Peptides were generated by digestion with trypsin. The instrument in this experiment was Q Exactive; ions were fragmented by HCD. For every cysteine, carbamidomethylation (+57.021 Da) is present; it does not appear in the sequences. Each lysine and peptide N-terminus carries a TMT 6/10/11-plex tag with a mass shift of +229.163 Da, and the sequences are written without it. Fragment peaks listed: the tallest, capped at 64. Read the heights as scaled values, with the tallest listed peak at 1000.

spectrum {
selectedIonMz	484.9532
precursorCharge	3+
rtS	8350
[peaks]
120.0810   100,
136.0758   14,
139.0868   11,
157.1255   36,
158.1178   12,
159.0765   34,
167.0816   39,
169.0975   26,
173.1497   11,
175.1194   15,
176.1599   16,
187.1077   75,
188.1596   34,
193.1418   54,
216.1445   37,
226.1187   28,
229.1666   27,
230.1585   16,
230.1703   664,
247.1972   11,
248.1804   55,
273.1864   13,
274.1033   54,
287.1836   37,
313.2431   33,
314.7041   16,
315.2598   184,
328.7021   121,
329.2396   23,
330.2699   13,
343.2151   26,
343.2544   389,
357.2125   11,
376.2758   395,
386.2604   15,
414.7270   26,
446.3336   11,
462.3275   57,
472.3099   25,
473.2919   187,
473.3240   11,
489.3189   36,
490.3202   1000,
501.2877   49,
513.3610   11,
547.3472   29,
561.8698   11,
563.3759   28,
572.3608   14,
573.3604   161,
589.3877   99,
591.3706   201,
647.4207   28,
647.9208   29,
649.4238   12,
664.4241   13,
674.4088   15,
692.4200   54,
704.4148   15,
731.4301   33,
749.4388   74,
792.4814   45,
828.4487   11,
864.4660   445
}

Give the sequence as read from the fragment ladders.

For precursor m/z 484.9532 and charge 3+: neutral mass 1451.838 Da.

y ladder, starting at 19.018 for water plus a proton, read from the C-terminus:
y1 376.2758: +357.2580 = K(+229.16)
y3 589.3877: +213.1119 = a gap that could be G + R, or N + V
y4 704.4148: +115.0271 = D
Subtracting the last y ion from MH+: 748.43 = an unassigned stretch

b ions, from the N-terminus, starting at a proton (1.007):
b1 343.2544: +342.2471 = L/I with the terminal +229.16
b2 490.3202: +147.0658 = F
b3 591.3706: +101.0504 = T
b4 692.4200: +101.0494 = T
b5 749.4388: +57.0188 = G
b6 864.4660: +115.0272 = D
What remains between the final b ion and the whole peptide (MH+, less water)? 570.37 = an unassigned stretch

From these steps alone: LFTTGD(213.1119 Da)K. L stands for leucine or isoleucine, which have the same mass.

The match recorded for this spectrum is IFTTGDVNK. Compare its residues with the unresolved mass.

- VN: calculated 213.111, observed 213.1119
Peptide mass: 1451.839 Da (calculated).

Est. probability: 0.99
Peak identities:
immonium F: 120.0810
int(TG): 159.0765
whole tag: 230.1703
int(TGD): 274.1033
a1: 315.2598
b1: 343.2544
y1: 376.2758
a2: 462.3275
b2-H2O: 472.3099
y2-NH3: 473.2919
b2: 490.3202
a3: 563.3759
y3-NH3: 572.3608
b3-H2O: 573.3604
y3: 589.3877
b3: 591.3706
a4: 664.4241
b4-H2O: 674.4088
b4: 692.4200
y4: 704.4148
b5-H2O: 731.4301
b5: 749.4388
b6: 864.4660